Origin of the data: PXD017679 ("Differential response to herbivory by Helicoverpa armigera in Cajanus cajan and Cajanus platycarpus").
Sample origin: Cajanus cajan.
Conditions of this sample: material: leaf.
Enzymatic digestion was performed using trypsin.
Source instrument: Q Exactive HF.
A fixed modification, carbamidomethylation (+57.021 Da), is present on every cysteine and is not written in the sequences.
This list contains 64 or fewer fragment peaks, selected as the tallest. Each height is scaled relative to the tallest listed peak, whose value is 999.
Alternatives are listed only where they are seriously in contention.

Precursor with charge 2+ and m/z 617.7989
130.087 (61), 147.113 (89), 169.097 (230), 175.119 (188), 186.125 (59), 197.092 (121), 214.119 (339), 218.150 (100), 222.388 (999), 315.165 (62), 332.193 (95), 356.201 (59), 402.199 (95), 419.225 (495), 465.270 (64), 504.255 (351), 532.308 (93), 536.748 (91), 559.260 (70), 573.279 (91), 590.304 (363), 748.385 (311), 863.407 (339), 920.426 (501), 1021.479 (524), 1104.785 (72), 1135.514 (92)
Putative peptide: VNTGDESLSNAK, probability 0.99
Modifications: none | Chemical formula: C49H83N15O22 | Calculated monoisotopic mass: 1233.5837 Da | Intensity explained: 58% | Bonds covered: 10 of 11 | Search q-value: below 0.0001 | Taxon: Cajanus cajan | Stretches of unproven order: E6-S7
Annotated peaks:
130.087 61 y1-NH3
147.113 89 y1
169.097 230 none
175.119 188 none
186.125 59 a2
197.092 121 b2-NH3
214.119 339 b2
218.150 100 y2
222.388 999 none
315.165 62 b3
332.193 95 y3
356.201 59 none
402.199 95 y4-NH3
419.225 495 y4
465.270 64 none
504.255 351 none
532.308 93 y5
536.748 91 none
559.260 70 y11-H2O++
573.279 91 none
590.304 363 none
748.385 311 y7
863.407 339 y8
920.426 501 y9
1021.479 524 y10
1104.785 72 none
1135.514 92 y11